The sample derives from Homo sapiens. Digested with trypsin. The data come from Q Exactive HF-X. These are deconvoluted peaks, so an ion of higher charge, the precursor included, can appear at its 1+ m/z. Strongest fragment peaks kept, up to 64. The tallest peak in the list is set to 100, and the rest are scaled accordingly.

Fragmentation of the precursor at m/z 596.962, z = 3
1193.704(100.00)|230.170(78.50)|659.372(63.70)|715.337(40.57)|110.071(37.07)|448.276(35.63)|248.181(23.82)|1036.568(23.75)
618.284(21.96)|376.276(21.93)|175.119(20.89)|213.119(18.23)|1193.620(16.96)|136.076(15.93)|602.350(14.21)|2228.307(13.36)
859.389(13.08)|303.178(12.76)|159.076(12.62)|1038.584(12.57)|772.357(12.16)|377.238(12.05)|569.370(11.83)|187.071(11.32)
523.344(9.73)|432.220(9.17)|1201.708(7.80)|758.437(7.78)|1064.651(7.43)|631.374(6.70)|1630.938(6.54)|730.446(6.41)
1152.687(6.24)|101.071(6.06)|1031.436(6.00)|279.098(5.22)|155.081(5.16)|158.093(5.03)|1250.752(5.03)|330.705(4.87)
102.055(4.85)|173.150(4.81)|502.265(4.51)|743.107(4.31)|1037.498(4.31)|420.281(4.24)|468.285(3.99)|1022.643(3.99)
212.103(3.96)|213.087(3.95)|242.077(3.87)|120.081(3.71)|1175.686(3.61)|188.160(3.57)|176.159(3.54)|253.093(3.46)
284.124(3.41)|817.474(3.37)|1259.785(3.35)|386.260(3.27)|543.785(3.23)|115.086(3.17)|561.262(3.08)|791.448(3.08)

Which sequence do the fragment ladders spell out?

The neutral mass is 1787.864 Da for the 3+ precursor at m/z 596.962.

y ladder as read from the C-terminus, with water plus a proton (19.018) as the base:
y1 175.119: +156.101 = R
y2 303.178: +128.059 = Q
y3 432.220: +129.042 = E
y4 561.262: +129.042 = E
y5 618.284: +57.022 = G
y6 715.337: +97.053 = P
y7 772.357: +57.020 = G
y8 859.389: +87.032 = S
y10 1031.436: +172.047 = possibly D + G (order not shown)
MH+ exceeds the last y ion by 757.44, corresponding to a gap of unknown composition

We read the b series from the N-terminus, starting from a proton (1.007):
b1 377.238: +376.231 = F with the terminal +229.16
b2 448.276: +71.038 = A
b4 602.350: +154.074 = possibly G + P (order not shown)
b5 659.372: +57.022 = G
b6 758.437: +99.065 = V

Sequence with mass gaps: (tmt)-FA<154.074>GV<172.047>SGPGEEQR.

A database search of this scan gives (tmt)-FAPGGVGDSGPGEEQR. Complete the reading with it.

154.074 Da is PG, whose residues add up to 154.074.
172.047 Da is GD, whose residues add up to 172.048.
Whole peptide: calculated 1787.864 Da, measured 1787.864.

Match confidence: 99%
Annotation:
| m/z | ion |
|---|---|
| 101.07 | immonium Q |
| 102.06 | immonium E |
| 120.08 | immonium F |
| 158.09 | y1-NH3+ |
| 175.12 | y1+ |
| 212.10 | internal PGG |
| 230.17 | whole tag |
| 284.12 | internal PGE |
| 303.18 | y2+ |
| 377.24 | b1+ |
| 420.28 | a2+ |
| 432.22 | y3+ |
| 448.28 | b2+ |
| 561.26 | y4+ |
| 602.35 | b4+ |
| 618.28 | y5+ |
| 631.37 | a5+ |
| 659.37 | b5+ |
| 715.34 | y6+ |
| 730.45 | a6+ |
| 758.44 | b6+ |
| 772.36 | y7+ |
| 859.39 | y8+ |
| 1031.44 | y10+ |